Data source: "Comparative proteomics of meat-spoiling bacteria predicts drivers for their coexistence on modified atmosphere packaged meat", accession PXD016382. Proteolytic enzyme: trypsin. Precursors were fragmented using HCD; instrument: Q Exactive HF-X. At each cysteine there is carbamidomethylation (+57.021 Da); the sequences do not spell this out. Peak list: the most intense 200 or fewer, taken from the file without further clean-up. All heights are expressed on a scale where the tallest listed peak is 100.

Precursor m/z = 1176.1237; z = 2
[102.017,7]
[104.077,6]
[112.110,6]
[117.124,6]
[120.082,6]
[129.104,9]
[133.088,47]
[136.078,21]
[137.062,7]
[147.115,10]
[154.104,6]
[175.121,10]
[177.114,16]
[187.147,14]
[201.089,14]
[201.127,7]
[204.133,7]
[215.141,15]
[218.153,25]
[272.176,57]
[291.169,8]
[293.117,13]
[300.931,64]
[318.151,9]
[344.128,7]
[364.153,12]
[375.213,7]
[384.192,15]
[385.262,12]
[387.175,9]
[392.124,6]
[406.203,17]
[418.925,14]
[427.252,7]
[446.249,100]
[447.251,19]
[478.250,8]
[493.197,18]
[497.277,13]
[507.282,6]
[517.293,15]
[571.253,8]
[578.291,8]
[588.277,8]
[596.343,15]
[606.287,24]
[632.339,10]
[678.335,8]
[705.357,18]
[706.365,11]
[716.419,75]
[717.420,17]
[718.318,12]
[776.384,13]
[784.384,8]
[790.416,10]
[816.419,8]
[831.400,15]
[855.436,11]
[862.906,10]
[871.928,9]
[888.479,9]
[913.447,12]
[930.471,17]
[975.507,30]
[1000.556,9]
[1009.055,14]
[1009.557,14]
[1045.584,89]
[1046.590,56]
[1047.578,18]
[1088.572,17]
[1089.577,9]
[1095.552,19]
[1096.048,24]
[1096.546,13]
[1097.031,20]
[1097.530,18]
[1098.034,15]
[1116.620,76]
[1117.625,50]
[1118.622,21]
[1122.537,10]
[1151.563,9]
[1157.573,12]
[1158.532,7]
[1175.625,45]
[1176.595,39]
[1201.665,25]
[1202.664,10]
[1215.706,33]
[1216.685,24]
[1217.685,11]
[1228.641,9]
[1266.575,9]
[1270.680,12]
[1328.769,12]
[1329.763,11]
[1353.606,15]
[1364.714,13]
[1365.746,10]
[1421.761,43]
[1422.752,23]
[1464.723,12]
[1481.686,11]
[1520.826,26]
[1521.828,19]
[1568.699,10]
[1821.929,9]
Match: GYNPTGQIVGYLLSGDPAYIPR [very high, 99%]
Calculated mass: 2350.1957 Da
Precursor mass error: +15.8 ppm
Intensity explained: 28%
Cleavages seen: 13 of 21
Neutral mass: 2350.233 Da
Marked peaks:
| m/z | ion |
|---|---|
| 136.078 | immonium Y |
| 175.121 | y1 |
| 272.176 | y2 |
| 384.192 | internal-PTGQ |
| 385.262 | y3 |
| 497.277 | internal-PTGQI |
| 596.343 | internal-PTGQIV |
| 716.419 | y6 |
| 717.420 | y6 13C |
| 718.318 | b7 |
| 831.400 | b8 |
| 888.479 | y8 |
| 913.447 | b9-NH3 |
| 930.471 | b9 |
| 975.507 | y9 |
| 1000.556 | y19-NH3²⁺ |
| 1009.055 | y19²⁺ |
| 1009.557 | y19²⁺ 13C |
| 1088.572 | y10 |
| 1089.577 | y10 13C |
| 1201.665 | y11 |
| 1202.664 | y11 13C |
| 1364.714 | y12 |
| 1421.761 | y13 |
| 1422.752 | y13 13C |
| 1520.826 | y14 |
| 1521.828 | y14 13C |